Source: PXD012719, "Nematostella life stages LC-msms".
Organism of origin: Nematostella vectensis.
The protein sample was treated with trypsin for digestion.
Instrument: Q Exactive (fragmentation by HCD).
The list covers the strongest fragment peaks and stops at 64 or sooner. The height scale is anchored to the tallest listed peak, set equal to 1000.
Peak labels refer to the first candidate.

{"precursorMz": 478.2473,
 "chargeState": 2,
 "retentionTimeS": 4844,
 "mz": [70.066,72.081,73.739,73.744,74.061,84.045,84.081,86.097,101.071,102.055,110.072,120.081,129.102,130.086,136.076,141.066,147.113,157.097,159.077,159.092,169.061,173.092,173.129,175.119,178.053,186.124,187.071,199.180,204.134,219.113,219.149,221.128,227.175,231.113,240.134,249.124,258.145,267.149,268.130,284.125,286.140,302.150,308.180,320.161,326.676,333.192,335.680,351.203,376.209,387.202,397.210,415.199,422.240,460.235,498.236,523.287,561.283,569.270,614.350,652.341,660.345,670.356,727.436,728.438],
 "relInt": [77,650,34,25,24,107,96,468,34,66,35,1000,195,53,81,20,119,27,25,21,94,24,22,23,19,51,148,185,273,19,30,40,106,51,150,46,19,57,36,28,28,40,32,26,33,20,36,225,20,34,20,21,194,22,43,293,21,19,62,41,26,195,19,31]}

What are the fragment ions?
147.113 -> y1, 204.134 -> y2, 351.203 -> y3, 422.240 -> y4, 523.287 -> y5, 670.356 -> y6, 335.680 -> y6^2, 187.071 -> b2, 286.140 -> b3, 129.102 -> y1-H2O, 130.086 -> y1-NH3, 186.124 -> y2-H2O, 333.192 -> y3-H2O, 652.341 -> y6-H2O, 326.676 -> y6-H2O^2, 376.209 -> y7-H2O^2, 169.061 -> b2-H2O, 268.130 -> b3-H2O, 415.199 -> b4-H2O, 102.055 -> a1, 159.077 -> a2, 258.145 -> a3, 157.097 -> int GV, 173.092 -> int TA, 219.113 -> int AF, 221.128 -> int FT-CO, 231.113 -> int FT-H2O, 249.124 -> int FT, 302.150 -> int FTA-H2O, 320.161 -> int FTA, 72.081 -> immonium V, 74.061 -> immonium T, 84.045 -> immonium E-H2O, 84.081 -> immonium K-NH3, 120.081 -> immonium F

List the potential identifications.
  EGVFTAFGK (confidence 0.99)

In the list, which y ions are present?
y1, y2, y3, y4, y5 and y6.

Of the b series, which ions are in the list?
b2 and b3.

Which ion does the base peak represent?
Peak m/z 120.081 -> immonium F: the immonium ion of phenylalanine.

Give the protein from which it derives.
Allantoate amidinohydrolase (NEMVEDRAFT_v1g235970, A7SUH3), residues 60 to 68.